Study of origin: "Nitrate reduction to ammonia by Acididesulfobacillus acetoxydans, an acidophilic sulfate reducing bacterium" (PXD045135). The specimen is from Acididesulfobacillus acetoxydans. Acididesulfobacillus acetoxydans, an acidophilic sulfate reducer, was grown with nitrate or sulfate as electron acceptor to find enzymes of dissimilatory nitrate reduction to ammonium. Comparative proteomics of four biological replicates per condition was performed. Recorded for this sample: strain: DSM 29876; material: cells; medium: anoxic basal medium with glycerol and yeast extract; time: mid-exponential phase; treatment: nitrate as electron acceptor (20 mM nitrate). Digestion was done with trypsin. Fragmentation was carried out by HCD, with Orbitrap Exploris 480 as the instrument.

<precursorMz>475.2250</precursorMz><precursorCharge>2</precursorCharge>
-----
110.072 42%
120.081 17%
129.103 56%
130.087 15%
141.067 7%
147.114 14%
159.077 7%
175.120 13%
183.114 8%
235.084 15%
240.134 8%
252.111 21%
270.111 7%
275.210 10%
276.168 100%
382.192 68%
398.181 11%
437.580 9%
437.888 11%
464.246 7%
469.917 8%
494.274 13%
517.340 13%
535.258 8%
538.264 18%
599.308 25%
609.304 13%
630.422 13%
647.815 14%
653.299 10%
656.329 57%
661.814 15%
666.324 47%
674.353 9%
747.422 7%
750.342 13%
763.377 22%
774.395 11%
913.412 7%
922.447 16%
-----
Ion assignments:
* 159.077 = a2+
* 175.120 = y1+
* 270.111 = internal DPG
* 382.192 = y7++
* 494.274 = y4+
* 609.304 = y5+
* 666.324 = y6+
* 763.377 = y7+
Interpretation: ADPGDYVGR - 99%
Modifications: none
Molecular formula: C40H60N12O15
Precursor mass error: +5.6 ppm
Cleavages seen: 5 of 8
Source protein: Indole-3-glycerol phosphate synthase (trpC, A0A8S0WGQ3)
Organism: Acididesulfobacillus acetoxydans
Order taken from the database: A1-D2, Y6-G8